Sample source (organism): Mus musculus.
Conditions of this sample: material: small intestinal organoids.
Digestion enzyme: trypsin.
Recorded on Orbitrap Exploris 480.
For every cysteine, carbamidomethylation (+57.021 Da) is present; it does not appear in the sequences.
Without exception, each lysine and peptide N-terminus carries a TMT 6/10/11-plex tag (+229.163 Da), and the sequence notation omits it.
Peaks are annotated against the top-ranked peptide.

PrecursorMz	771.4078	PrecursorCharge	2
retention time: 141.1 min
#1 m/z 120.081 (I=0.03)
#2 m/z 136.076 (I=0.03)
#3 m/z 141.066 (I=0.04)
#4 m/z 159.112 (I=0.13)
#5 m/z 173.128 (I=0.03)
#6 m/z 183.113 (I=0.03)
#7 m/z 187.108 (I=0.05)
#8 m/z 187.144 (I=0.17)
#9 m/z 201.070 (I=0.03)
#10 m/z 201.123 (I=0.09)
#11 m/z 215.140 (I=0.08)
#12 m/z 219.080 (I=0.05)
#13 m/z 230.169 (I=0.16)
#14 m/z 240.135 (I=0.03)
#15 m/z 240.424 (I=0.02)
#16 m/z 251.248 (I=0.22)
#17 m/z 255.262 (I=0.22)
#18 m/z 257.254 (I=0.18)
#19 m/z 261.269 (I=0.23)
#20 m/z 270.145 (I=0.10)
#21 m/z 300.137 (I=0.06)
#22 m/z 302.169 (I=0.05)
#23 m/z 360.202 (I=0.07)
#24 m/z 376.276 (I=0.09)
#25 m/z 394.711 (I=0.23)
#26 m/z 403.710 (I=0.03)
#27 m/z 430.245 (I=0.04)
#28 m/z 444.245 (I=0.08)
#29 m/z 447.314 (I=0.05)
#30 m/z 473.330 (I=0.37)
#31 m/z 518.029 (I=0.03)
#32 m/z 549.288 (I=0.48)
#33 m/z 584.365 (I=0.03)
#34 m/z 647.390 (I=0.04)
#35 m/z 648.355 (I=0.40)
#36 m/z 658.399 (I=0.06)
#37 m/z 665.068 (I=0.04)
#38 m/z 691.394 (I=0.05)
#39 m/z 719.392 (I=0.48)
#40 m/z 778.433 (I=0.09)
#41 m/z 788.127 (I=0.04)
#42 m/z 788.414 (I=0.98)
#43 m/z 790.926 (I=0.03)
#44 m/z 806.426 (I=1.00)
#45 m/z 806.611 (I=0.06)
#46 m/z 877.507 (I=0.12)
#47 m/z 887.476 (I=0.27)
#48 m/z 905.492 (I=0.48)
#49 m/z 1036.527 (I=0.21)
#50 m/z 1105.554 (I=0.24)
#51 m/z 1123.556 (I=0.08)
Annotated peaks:
- b3 +GFD, 549.288
- b4 +V, 648.355
- b5 +A, 719.392
- b6 +S, 806.426
- b7 +V, 905.492
- b8 +M, 1036.527
- b9 +S, 1123.556
- y2-H2O, 201.123
- y3-H2O, 302.169
- b6-H2O, 788.414
- b7-H2O, 887.476
- b9-H2O, 1105.554
- a5, 691.394
- a6, 778.433
- int SV-CO, 159.112
- int SV, 187.108
- int TL-CO, 187.144
- int MS-H2O, 201.070
- int TL, 215.140
- int MS, 219.080
- Imm-F, 120.081
- cleaved tag, 230.169
Proposed sequence: GFDVASVMSVTLS
Certainty: 0.99
Modified residues: only the fixed ones | Error: +0.0 ppm | Intensity explained: 68% | Bond coverage: 7 of 12 | Source protein: Dihydrolipoyllysine-residue acetyltransferase component of pyruvate dehydrogenase complex, mitochondrial (Dlat, Q8BMF4) | Location: 600-612 | Measured neutral mass: 1540.801 Da | Peptide ends: one end was not made by the enzyme | Residues whose order the peaks leave open: G1-D3, V10-S13